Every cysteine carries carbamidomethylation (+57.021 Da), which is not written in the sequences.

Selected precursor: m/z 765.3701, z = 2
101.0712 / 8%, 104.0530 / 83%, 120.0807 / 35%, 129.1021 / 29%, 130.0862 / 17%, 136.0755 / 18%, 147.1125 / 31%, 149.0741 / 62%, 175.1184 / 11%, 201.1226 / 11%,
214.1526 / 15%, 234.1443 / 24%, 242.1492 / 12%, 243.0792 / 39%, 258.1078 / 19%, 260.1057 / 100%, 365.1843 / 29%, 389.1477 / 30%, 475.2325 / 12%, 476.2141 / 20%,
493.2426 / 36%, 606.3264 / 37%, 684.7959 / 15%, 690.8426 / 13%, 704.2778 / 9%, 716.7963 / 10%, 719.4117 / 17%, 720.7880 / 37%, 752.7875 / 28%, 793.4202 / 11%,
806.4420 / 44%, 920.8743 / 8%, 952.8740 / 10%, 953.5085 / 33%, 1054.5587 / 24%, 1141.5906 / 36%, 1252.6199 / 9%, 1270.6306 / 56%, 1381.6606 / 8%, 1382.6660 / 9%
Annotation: 147.11 = y(1) +K, 234.14 = y(2) +S, 365.18 = y(3) +M, 493.24 = y(4) +Q, 606.33 = y(5) +L, 719.41 = y(6) +L, 806.44 = y(7) +S, 953.51 = y(8) +F, 1054.56 = y(9) +T, 1141.59 = y(10) +S, 1270.63 = y(11) +E, 260.11 = b(2) +MQ, 389.15 = b(3) +E, 129.10 = y(1)-H2O, 130.09 = y(1)-NH3, 475.23 = y(4)-H2O, 476.21 = y(4)-NH3, 1252.62 = y(11)-H2O, 1381.66 = y(12)-NH3, 690.84 = y(12)-H2O 2+, 243.08 = b(2)-NH3, 201.12 = internal SL, 214.15 = internal LQ-CO, 242.15 = internal LQ, 258.11 = internal QE, 101.07 = immonium Q, 104.05 = immonium M, 120.08 = immonium F, 1382.67 = y(12)-NH3 isotope
Suggested sequence: MQESTFSLLQMSK
ID confidence: 99%
PTMs: none
Formula: C65H108N16O22S2
Theoretical neutral mass: 1528.7266 Da
Explained intensity: 79%
Cleavages seen: 11 of 12
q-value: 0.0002
Measured neutral mass: 1528.726 Da

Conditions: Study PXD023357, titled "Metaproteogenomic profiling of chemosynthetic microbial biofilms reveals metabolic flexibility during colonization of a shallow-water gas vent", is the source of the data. Experimental condition: organism: microbial mat metagenome (Epsilon- and Gammaproteobacteria); material: filamentous microbial biofilm; setting: shallow-water marine gas vent, about 3 m depth; extract: total protein, Laemmli buffer and urea, in-gel trypsin digest; method: label-free nanoLC-MS/MS, C18, Q Exactive HF, data-dependent acquisition. The protease here was trypsin.